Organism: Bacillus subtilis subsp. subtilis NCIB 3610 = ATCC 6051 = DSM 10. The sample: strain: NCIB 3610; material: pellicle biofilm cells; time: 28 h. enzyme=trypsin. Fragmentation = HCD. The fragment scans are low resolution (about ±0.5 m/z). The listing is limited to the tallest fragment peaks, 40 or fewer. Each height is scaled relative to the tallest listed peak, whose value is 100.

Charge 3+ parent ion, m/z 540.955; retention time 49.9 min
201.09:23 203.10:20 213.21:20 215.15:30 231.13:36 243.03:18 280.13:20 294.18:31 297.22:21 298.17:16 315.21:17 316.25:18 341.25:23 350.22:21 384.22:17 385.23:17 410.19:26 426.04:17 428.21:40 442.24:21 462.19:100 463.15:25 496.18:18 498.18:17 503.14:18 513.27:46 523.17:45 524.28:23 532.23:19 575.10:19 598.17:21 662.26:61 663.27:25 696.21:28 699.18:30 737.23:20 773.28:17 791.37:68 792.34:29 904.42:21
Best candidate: TEASGGITLESLPAFK
Conf.: confident, 99%
Elemental formula: C72H117N17O25
Calculated mass: 1619.8407 Da
Matched intensity: 49%
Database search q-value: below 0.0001
Protein: Probable nicotinate-nucleotide pyrophosphorylase [carboxylating] (nadC, P39666)
Position in protein: 234-249
Taxon: Bacillus subtilis
Precursor neutral mass: 1619.843 Da
Residues the ladder does not order: T1-E2, A3-G6, I7-T8, S11-L12, P13-A14, F15-K16
Peak labels: {"294.18": "y2", "462.19": "y4", "662.26": "y6", "791.37": "y7", "904.42": "y8", "696.21": "y14^2", "231.13": "b2", "503.14": "b6", "428.21": "b5-H2O", "598.17": "b7-H2O", "350.22": "b8-H2O^2", "203.10": "a2", "463.15": "y4 isotope", "663.27": "y6 isotope", "792.34": "y7 isotope"}